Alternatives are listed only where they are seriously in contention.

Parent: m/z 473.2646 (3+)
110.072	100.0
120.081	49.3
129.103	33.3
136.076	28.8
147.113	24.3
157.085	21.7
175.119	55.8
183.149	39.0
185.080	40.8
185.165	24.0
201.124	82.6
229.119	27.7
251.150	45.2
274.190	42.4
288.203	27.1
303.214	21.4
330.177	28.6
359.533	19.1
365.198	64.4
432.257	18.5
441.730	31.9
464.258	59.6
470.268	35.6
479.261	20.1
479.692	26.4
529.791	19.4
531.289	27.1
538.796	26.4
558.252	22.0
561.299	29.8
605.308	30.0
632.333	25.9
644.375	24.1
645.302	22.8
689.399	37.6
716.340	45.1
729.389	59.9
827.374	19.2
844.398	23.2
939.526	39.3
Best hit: DLLHPLPAEEKR [99%]
Modified residues: none
Chemical formula: C63H104N18O19
Calculated mass: 1416.7725 Da
Precursor error: -0.4 ppm
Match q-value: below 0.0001
Protein: 40S ribosomal protein S27 (RpS27, Q9VBU9)
Taxon: Drosophila melanogaster
Neutral mass: 1416.772 Da
Residues the ladder does not order: D1-L2, P5-L6
Fragment annotation: {"175.12": "y1", "303.21": "y2", "432.26": "y3", "561.30": "y4", "632.33": "y5", "729.39": "y6", "365.20": "y6++", "939.53": "y8", "470.27": "y8++", "538.80": "y9++", "359.53": "y9+++", "229.12": "b2", "479.26": "b4", "689.40": "b6", "529.79": "y9-H2O++", "201.12": "a2", "251.15": "int. LH", "110.07": "Imm-H"}

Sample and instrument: The sample under study is from Drosophila melanogaster. Recorded for this sample: strain: S2R+; material: cells; genotype: control knockdown (lacZ dsRNA). The protein sample was treated with trypsin for digestion. MS instrument: Q Exactive Plus | fragmentation: HCD.